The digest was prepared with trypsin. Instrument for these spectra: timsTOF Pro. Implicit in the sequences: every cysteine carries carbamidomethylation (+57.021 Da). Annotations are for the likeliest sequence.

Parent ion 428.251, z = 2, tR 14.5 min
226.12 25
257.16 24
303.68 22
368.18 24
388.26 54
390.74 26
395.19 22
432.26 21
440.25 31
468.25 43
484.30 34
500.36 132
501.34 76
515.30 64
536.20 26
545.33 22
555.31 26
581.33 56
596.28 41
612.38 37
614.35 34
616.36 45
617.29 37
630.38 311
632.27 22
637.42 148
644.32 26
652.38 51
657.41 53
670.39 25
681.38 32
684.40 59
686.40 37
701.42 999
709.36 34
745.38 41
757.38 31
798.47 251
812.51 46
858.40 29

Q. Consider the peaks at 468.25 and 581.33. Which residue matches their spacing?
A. For a gap of 113.08, the match is leucine or isoleucine (L/I), with residue mass 113.08.

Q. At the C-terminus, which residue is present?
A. Lysine (K).

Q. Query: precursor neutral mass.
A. Evaluating 2 × (m/z − 1.00728) gives 854.487 Da.

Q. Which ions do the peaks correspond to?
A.
226.12 → b3
257.16 → y2-18
388.26 → y3
390.74 → y7-18(2+)
440.25 → a5
468.25 → b5
501.34 → y4
581.33 → b6
612.38 → y5-18
630.38 → y5
684.40 → y6-17
701.42 → y6
798.47 → y7

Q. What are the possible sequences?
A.
  GPAELLQK [99%]

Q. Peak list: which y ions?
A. y3, y4, y5, y6 and y7.